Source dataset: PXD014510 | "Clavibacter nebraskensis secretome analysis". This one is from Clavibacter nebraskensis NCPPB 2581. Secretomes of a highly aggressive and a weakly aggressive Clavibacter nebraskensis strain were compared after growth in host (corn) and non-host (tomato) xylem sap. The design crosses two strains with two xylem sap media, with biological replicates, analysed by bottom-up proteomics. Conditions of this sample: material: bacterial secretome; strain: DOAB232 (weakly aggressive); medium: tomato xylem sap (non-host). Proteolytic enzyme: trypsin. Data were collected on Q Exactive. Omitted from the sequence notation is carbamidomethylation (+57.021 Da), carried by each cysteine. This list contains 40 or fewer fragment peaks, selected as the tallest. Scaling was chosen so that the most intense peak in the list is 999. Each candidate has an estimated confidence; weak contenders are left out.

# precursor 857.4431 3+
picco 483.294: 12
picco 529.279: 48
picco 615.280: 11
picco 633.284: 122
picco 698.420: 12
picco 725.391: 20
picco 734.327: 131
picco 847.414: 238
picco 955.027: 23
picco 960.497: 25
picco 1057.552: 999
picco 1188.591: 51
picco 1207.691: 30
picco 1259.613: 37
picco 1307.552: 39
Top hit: GIIQALTSAGVANDAMPIITGQDGEK
Confidence: 90%
Alternatives: none
PTMs: none
Formula: C109H184N30O39S
Mass error: +0.7 ppm
Species: Clavibacter nebraskensis
Precursor neutral mass: 2569.307 Da
Residues the ladder does not order: G1-A5, L6-A15, G21-K26
Matched peaks:
  633.284 y6
  734.327 y7
  847.414 y8
  960.497 y9
  1057.552 y10
  529.279 y10(2+)
  1188.591 y11
  483.294 b5